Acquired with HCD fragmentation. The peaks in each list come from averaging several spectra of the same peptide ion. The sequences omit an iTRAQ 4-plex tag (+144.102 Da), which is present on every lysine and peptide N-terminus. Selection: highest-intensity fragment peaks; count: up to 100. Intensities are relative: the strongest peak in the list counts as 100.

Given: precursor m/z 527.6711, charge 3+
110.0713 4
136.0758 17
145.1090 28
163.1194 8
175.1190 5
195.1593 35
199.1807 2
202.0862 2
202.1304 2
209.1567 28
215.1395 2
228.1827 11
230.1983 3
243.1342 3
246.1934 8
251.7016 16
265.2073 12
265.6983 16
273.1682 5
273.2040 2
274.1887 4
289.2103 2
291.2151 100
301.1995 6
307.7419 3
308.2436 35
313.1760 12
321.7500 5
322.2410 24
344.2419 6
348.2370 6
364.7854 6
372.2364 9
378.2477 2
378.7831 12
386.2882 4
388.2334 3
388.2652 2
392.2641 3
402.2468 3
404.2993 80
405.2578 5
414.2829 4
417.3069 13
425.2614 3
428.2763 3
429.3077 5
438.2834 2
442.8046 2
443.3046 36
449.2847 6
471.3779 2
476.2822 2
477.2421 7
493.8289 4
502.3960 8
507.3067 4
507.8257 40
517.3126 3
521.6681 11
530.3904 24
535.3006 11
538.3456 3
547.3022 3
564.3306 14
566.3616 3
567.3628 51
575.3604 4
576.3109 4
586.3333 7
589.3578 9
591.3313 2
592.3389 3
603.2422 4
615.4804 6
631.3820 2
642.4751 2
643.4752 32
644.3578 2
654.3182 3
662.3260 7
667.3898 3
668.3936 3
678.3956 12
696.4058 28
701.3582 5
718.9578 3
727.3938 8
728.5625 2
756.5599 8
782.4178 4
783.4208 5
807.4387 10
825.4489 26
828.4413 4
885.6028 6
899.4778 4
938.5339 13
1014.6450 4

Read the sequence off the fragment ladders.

The precursor at m/z 527.6711, charge 3+, has a neutral mass of 1579.991 Da.

Start at 19.018 (water plus a proton) and follow the y series from the C-terminus:
y1 291.2151: +272.1973 = K(+144.10)
y2 404.2993: +113.0842 = L/I
y3 567.3628: +163.0635 = Y
y4 696.4058: +129.0430 = E
y5 825.4489: +129.0431 = E
y6 938.5339: +113.0850 = L/I
Final y -> MH+: 642.46 = a gap that this step does not resolve

b series, read from the N-terminus, starting from a proton (1.007):
b1 417.3069: +416.2996 = K(+144.10) with the terminal +144.10
b2 530.3904: +113.0835 = L/I
b3 643.4752: +113.0848 = L/I
b4 756.5599: +113.0847 = L/I
b5 885.6028: +129.0429 = E
b6 1014.6450: +129.0422 = E
Final b -> MH+ less water: 548.34 = a gap that this step does not resolve

Spectrum assigned to KIIIEEYIK (calc. 1579.991 Da). These steps cannot tell L from I.

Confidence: confident
Explained peaks: 291.2151: y1, 404.2993: y2, 567.3628: y3, 696.4058: y4, 825.4489: y5, 938.5339: y6, 417.3069: b1, 209.1567: b1++, 530.3904: b2, 265.6983: b2++, 643.4752: b3, 322.2410: b3++, 756.5599: b4, 378.7831: b4++, 885.6028: b5, 443.3046: b5++, 1014.6450: b6, 507.8257: b6++, 589.3578: b7++, 273.2040: y1-H2O, 274.1887: y1-NH3, 386.2882: y2-H2O, 678.3956: y4-H2O, 807.4387: y5-H2O, 502.3960: a2, 615.4804: a3, 728.5625: a4, 521.6681: prec-H2O+++, 215.1395: internal IE-CO, 243.1342: internal IE, 136.0758: Imm-Y, 145.1090: tag ion